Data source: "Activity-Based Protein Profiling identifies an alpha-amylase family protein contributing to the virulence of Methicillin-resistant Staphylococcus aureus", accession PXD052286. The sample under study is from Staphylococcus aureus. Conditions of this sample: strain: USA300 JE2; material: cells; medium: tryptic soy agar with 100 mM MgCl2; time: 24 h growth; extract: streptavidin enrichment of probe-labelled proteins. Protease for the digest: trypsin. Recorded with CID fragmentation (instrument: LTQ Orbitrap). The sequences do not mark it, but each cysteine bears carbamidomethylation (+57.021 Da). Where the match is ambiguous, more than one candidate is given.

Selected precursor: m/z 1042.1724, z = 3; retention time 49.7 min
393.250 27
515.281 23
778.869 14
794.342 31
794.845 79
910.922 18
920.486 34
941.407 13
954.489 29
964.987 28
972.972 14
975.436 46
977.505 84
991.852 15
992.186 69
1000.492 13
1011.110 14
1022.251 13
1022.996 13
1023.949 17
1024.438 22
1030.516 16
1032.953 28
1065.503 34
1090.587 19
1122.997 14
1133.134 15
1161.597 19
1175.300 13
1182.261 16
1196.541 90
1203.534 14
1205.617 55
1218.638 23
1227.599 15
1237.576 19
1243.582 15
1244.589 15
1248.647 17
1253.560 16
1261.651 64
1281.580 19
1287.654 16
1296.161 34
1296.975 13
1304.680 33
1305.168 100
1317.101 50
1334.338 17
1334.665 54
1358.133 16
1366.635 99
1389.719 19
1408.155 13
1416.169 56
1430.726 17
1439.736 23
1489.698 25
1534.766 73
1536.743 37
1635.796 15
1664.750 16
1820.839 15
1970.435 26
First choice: (pyro)-QFPTSGDHVLMGPGEGAGVVDIGDNQAVVFK - very high
Modified residues: cyclisation to pyroglutamate on the N-terminus
Formula: C138H210N36O45S
Monoisotopic mass: 3123.4971 Da
Share of listed intensity explained: 43%
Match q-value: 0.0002
Precursor neutral mass: 3123.495 Da
Order not shown by the fragments: Q1-T4, S5-L10, P13-A17, G18-V19, D24-Q26
Labelled peaks: 393.250 = y3; 920.486 = y8; 977.505 = y9; 1090.587 = y10; 1205.617 = y11; 1304.680 = y12; 964.987 = y20++; 1030.516 = y21++; 1334.665 = y27++; 1065.503 = b10; 1196.541 = b11; 1253.560 = b12; 1664.750 = b17; 1820.839 = b19; 910.922 = b19++; 1281.580 = b26++; 1317.101 = b27++; 1366.635 = b28++; 1416.169 = b29++; 1489.698 = b30++; 1287.654 = y12-NH3; 1358.133 = b28-NH3++